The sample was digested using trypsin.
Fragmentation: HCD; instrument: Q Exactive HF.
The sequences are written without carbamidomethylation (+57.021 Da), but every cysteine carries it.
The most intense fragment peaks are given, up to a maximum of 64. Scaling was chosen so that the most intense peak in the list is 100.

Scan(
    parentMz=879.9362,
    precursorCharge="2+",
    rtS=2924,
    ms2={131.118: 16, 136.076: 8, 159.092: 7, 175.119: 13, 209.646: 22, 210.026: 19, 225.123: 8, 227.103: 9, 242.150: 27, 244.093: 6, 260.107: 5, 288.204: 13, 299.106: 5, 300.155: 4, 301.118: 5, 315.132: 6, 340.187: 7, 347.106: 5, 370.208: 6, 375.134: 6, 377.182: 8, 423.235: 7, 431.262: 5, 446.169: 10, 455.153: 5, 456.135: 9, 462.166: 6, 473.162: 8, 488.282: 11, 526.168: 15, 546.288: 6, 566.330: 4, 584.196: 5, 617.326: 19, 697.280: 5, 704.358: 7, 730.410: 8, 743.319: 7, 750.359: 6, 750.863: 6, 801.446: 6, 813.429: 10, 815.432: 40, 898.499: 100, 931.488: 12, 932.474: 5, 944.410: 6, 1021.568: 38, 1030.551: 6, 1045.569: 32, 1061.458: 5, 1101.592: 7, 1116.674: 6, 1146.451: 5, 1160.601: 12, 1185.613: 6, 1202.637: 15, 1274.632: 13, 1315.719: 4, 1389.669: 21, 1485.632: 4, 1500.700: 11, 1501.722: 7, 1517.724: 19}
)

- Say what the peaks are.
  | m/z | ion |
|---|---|
| 175.119 | y1 |
| 225.123 | b2-NH3 |
| 242.150 | b2 |
| 244.093 | int. QD |
| 288.204 | y2 |
| 370.208 | b3 |
| 473.162 | int. QDND |
| 488.282 | y4 |
| 617.326 | y5 |
| 697.280 | b6-NH3 |
| 730.410 | y6 |
| 750.359 | y13-H2O^2 |
| 750.863 | y13-H2O^2 isotope |
| 801.446 | y7 |
| 898.499 | y8 |
| 1045.569 | y9 |
| 1160.601 | y10 |
| 1274.632 | y11 |
| 1389.669 | y12 |
| 1500.700 | y13-NH3 |
| 1517.724 | y13 |

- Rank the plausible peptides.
  LQQDNDFPALEAEIR
Conf.: firm, 99%
Competing matches: nothing close

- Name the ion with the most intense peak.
  The ion at m/z 898.499 is y8, corresponding to the last 8 residues (PALEAEIR), charge 1+.

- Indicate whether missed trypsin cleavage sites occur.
  No.

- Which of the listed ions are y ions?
  y1, y2, y4, y5, y6, y7, y8, y9, y10, y11, y12 and y13.